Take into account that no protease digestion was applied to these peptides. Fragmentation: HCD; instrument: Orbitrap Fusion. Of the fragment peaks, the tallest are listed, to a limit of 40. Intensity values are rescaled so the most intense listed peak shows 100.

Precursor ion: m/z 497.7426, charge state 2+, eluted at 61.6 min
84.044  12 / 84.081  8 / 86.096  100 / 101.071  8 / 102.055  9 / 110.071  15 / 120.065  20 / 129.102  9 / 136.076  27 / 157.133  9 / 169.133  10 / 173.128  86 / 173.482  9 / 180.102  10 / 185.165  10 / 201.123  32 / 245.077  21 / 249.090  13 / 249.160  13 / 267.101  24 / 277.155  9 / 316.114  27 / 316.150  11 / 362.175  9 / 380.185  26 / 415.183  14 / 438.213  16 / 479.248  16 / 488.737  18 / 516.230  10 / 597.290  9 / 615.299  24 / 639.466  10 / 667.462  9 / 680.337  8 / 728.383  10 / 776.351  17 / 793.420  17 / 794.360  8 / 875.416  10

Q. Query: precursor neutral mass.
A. 993.471 Da, found by subtracting 1.00728 from the m/z and multiplying the difference by 2.

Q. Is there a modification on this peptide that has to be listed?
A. Yep: oxidation on M8.

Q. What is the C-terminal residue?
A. T, that is, threonine.

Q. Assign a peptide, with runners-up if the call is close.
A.
- SLDEAVIM(+15.99)T, confident, 99%

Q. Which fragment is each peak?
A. 120.065 (y1), 267.101 (y2), 380.185 (y3), 479.248 (y4), 794.360 (y7), 201.123 (b2), 316.150 (b3), 516.230 (b5), 615.299 (b6), 728.383 (b7), 875.416 (b8), 102.055 (y1-H2O), 249.090 (y2-H2O), 362.175 (y3-H2O), 776.351 (y7-H2O), 597.290 (b6-H2O), 173.128 (a2), 488.737 (precursor-H2O++), 245.077 (internal-DE), 316.114 (internal-DEA), 415.183 (internal-DEAV), 84.044 (immonium E-H2O), 86.096 (immonium L/I)

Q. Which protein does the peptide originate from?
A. Delta(24)-sterol reductase (DHCR24, Q15392), residues 273 to 281.

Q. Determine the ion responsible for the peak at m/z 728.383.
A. You are looking at b7 at m/z 728.383, which corresponds to the first 7 residues (SLDEAVI), charge 1+.

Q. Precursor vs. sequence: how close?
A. Theory gives m/z 497.7417; the error is then +1.8 ppm.

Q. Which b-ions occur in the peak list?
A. b2, b3, b5, b6, b7 and b8.